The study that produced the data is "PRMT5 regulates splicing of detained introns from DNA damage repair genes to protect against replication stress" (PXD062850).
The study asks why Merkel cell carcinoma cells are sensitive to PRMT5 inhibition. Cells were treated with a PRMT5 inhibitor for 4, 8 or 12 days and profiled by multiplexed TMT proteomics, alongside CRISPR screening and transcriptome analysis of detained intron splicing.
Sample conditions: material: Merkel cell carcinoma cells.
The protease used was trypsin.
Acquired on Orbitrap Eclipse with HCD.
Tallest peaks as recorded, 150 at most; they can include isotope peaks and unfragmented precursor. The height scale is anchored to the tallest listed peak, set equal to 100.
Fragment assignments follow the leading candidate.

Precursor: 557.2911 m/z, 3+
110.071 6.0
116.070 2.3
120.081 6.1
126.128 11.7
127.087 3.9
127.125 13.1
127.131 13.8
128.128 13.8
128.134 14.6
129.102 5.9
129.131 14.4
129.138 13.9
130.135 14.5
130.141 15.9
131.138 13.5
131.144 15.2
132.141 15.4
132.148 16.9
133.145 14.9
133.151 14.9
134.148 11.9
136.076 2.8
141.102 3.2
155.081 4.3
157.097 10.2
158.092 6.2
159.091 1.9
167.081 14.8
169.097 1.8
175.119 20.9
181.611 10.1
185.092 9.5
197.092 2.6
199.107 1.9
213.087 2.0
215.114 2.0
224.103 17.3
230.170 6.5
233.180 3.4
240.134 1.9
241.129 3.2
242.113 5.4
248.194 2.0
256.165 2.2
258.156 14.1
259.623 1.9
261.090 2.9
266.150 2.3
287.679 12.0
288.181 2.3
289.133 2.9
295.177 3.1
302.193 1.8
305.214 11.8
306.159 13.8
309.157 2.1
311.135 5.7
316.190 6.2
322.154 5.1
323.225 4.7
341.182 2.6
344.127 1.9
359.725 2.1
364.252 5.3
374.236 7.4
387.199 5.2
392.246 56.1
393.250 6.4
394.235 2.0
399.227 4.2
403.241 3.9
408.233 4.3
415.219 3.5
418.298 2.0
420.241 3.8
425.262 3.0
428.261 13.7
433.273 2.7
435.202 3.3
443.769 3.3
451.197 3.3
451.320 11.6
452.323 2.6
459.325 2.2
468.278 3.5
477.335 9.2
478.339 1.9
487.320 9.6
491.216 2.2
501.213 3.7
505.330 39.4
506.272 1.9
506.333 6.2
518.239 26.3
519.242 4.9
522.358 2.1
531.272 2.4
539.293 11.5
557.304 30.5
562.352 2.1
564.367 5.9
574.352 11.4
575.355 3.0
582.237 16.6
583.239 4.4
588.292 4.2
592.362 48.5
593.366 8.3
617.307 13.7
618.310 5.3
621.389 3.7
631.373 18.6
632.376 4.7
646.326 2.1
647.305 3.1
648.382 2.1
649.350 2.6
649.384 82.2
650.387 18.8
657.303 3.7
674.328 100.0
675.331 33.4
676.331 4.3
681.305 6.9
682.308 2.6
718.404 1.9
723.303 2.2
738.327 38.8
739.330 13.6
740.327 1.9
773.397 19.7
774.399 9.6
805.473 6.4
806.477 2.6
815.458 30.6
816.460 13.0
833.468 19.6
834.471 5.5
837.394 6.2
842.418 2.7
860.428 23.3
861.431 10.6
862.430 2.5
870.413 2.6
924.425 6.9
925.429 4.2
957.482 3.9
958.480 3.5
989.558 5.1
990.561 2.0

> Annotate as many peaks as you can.
175.119	y(1) +R
306.159	y(2) +M
435.202	y(3) +E
582.237	y(4) +M[Oxidation]
681.305	y(5) +V
738.327	y(6) +G
837.394	y(7) +V
924.425	y(8) +S
392.246	b(1) +[TMTpro]-S
505.330	b(2) +I
592.362	b(3) +S
649.384	b(4) +G
833.468	b(6) +PS
989.558	b(8) +VG
158.092	y(1)-NH3
289.133	y(2)-NH3
518.239	y(4)-CH4SO
617.307	y(5)-CH4SO
674.328	y(6)-CH4SO
773.397	y(7)-CH4SO
860.428	y(8)-CH4SO
957.482	y(9)-CH4SO
487.320	b(2)-H2O
574.352	b(3)-H2O
631.373	b(4)-H2O
815.458	b(6)-H2O
364.252	a(1)
477.335	a(2)
564.367	a(3)
621.389	a(4)
805.473	a(6)
127.087	internal GP-CO
129.102	internal VG-CO
155.081	internal GP
157.097	internal VG
167.081	internal PS-H2O
185.092	internal PS
224.103	internal SGP-H2O
242.113	internal SGP
256.165	internal VGV
261.090	internal EM
341.182	internal GPSV
305.214	tag ion
126.128	reporter ion
127.125	reporter ion
127.131	reporter ion
128.128	reporter ion
128.134	reporter ion
129.131	reporter ion
129.138	reporter ion
130.135	reporter ion
130.141	reporter ion
131.138	reporter ion
131.144	reporter ion
132.141	reporter ion
132.148	reporter ion
133.145	reporter ion
133.151	reporter ion
134.148	reporter ion
393.250	b(1) isotope
478.339	a(2) isotope
506.333	b(2) isotope
519.242	y(4)-CH4SO isotope
575.355	b(3)-H2O isotope
583.239	y(4) isotope
593.366	b(3) isotope
618.310	y(5)-CH4SO isotope
632.376	b(4)-H2O isotope
650.387	b(4) isotope
675.331	y(6)-CH4SO isotope
676.331	y(6)-CH4SO 2nd isotope
682.308	y(5) isotope
739.330	y(6) isotope
740.327	y(6) 2nd isotope
774.399	y(7)-CH4SO isotope
806.477	a(6) isotope
816.460	b(6)-H2O isotope
834.471	b(6) isotope
861.431	y(8)-CH4SO isotope
862.430	y(8)-CH4SO 2nd isotope
925.429	y(8) isotope
958.480	y(9)-CH4SO isotope
990.561	b(8) isotope

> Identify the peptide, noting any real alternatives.
- [TMTpro]-SISGPSVGVM[Oxidation]EMR (95%)

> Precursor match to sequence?
The theoretical value, m/z 557.2906, yields a relative error of +0.9 ppm.

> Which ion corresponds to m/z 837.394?
The signal at m/z 837.394 corresponds to y(7), namely the last 7 residues (VGVMEMR), charge 1+.

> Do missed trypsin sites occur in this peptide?
No missed cleavages.